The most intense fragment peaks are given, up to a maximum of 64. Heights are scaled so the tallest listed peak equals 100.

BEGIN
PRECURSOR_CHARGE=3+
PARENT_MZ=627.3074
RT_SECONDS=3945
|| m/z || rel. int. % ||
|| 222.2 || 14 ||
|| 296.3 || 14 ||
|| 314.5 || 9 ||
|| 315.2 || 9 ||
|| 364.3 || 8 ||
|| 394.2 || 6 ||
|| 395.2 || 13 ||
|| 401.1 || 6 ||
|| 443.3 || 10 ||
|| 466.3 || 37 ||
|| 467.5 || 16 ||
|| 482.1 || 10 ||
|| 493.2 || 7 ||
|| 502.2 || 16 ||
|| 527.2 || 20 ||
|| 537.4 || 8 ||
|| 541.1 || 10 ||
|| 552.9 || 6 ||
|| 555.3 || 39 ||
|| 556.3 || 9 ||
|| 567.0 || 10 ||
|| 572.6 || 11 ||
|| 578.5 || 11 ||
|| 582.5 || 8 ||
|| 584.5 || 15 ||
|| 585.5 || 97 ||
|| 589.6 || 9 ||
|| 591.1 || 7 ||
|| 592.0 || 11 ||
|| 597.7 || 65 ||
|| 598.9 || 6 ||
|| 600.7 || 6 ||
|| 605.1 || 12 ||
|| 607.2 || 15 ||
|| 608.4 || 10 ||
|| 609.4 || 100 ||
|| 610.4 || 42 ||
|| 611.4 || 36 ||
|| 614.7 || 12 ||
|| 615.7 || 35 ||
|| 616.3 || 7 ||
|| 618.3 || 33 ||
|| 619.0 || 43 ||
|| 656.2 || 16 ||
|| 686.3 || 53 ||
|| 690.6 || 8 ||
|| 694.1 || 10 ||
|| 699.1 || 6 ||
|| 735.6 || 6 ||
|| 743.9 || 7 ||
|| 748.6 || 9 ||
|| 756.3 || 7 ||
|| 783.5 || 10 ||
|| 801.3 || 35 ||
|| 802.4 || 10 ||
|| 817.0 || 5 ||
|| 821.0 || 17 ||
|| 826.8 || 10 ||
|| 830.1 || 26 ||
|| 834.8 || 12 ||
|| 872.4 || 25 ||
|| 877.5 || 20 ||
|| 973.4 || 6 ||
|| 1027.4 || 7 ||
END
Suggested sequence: SK(+6)PGAAMVEMADGYAVDR(+6) (confidence 0.99)
Chemical formula: C66[13C]12H126N22O27S2
Cleavages seen: 11 of 17
Protein: Heterogeneous nuclear ribonucleoprotein L (Hnrnpl, Q8R081)
Species: Mus musculus
Observed mass: 1878.900 Da
Peak labels:
597.7: b12(2+)
686.3: y6
466.3: y4
801.3: y7
830.1: y16(2+)
872.4: y8
877.5: b9
821.0: y16-H2O(2+)
502.2: y9(2+)
296.3: y2
222.2: b2
395.2: y3
802.4: y7 isotope
567.0: y10(2+)
315.2: y5(2+)
493.2: y9-H2O(2+)
616.3: y11(2+)

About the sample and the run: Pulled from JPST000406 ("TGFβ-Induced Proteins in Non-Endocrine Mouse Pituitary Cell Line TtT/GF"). Sample species: Mus musculus. Recorded for this sample: strain: TtT/GF; material: cultured cells; silac mix: vehicle (light) and TGFβ (heavy); fraction: fraction 5. Protease for the digest: trypsin. Note that the instrument was LTQ Orbitrap. Low-resolution MS/MS; allow 0.5 m/z on fragment masses.